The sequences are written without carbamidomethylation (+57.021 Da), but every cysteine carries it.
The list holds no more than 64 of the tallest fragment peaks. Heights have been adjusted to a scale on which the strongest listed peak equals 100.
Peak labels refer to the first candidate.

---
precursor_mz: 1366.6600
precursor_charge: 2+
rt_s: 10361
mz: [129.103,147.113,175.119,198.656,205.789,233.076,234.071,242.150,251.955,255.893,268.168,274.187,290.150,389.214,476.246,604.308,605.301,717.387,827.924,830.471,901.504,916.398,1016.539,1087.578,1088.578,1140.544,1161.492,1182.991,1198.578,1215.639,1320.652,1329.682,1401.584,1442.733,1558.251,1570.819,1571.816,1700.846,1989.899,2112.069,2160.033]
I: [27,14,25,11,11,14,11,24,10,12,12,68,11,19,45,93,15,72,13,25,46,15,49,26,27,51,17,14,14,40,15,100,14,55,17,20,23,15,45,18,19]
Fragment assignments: 175.119 y(1), 274.187 y(2), 389.214 y(3), 476.246 y(4), 604.308 y(5), 717.387 y(6), 830.471 y(7), 901.504 y(8), 1016.539 y(9), 1087.578 y(10), 1215.639 y(11), 1329.682 y(12), 1442.733 y(13), 1571.816 y(14), 1700.846 y(15), 1989.899 y(17), 2160.033 y(19), 242.150 b(2), 1161.492 b(10), 1088.578 y(10) M+1
Proposed sequence: LQMEAGLCEEQ(deam)LNQADALLQSDVR
Estimated probability: 60%
Other contenders: LQMEAGLCEEQLNQADALLQSDVR as its M+1 isotope 25%
Deamidation and a 13C precursor both add about 1 Da.
Protein: Plectin (PLEC, Q15149)
Position in protein: 538-561
Organism: Homo sapiens
Precursor neutral mass: 2731.305 Da

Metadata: The material is from Homo sapiens. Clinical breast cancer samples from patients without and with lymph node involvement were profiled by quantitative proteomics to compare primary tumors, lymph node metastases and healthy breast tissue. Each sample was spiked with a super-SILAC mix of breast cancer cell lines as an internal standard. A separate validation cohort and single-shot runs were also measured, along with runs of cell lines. Experimental condition: strain: MCF7; material: cell line. Peptides were produced with trypsin as the protease. The spectra were recorded with HCD fragmentation.